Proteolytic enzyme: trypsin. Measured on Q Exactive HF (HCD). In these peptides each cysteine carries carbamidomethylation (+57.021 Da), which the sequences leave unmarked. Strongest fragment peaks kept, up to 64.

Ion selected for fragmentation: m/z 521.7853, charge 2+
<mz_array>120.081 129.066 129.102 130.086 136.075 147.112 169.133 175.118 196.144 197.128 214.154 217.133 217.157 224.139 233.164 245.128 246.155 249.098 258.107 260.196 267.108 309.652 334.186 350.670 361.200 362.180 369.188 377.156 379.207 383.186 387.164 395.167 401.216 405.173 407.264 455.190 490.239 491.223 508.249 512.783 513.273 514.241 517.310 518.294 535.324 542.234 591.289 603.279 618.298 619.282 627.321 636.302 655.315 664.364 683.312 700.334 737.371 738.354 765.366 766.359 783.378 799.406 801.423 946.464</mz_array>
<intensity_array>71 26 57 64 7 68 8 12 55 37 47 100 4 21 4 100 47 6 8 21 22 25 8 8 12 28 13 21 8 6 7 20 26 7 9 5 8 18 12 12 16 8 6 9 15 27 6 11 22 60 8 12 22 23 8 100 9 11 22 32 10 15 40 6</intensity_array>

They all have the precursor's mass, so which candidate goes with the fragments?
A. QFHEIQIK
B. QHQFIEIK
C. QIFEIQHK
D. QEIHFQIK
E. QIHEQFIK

It's E: QIHEQFIK.

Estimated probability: 99%
Fragment ions: 120.081: imm. F, 147.112: y_1, 130.086: y_1-NH3, 619.282: b_5-NH3, 129.102: y_1-H2O, 214.154: a_2, 801.423: y_6, 362.180: b_3-NH3, 542.234: internal-HEQF, 401.216: y_6++, 309.652: b_5-H2O++, 664.364: y_5, 618.298: b_5-H2O, 765.366: b_6-H2O, 267.108: internal-HE, 377.156: internal-HEQ-H2O, 224.139: b_2-H2O, 260.196: y_2, 395.167: internal-HEQ, 491.223: b_4-NH3, 513.273: p-NH3++, 535.324: y_4, 361.200: b_3-H2O, 636.302: b_5, 508.249: b_4, 512.783: p-H2O++, 783.378: b_6, 407.264: y_3, 518.294: y_4-NH3, 490.239: b_4-H2O, 379.207: b_3, 258.107: internal-EQ, 405.173: internal-EQF, 387.164: internal-EQF-H2O, 383.186: b_6-H2O++, 249.098: internal-HE-H2O, 517.310: y_4-H2O